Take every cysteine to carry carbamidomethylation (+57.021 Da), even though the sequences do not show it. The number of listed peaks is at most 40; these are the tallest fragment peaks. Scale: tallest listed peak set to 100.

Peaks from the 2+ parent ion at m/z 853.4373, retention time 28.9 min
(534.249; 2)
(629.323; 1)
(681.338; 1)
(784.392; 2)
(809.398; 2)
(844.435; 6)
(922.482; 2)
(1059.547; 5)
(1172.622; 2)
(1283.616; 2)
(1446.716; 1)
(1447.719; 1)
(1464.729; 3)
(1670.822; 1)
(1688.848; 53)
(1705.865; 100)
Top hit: QLEYIHLQEEYIK 99%
Modifications: none
Bonds covered: 7 of 12
Taxon: Periconia digitata
Observed mass: 1704.860 Da
Order taken from the database: Q1-L2, E3-Y4, Y11-K13
Matched peaks: 681.338 = y5; 809.398 = y6; 922.482 = y7; 1059.547 = y8; 1172.622 = y9; 1464.729 = y11; 534.249 = b4; 784.392 = b6; 1283.616 = b10; 1446.716 = y11-18; 629.323 = b5-18; 844.435 = p-18(2+); 1705.865 = p; 1447.719 = y11-18 13C

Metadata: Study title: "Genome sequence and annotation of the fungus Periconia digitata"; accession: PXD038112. Source organism: Periconia digitata. Recorded for this sample: strain: Y3 (CNCM I-4278); material: mycelium. Protein digestion was performed with trypsin. Measurements were performed with timsTOF Pro as the instrument.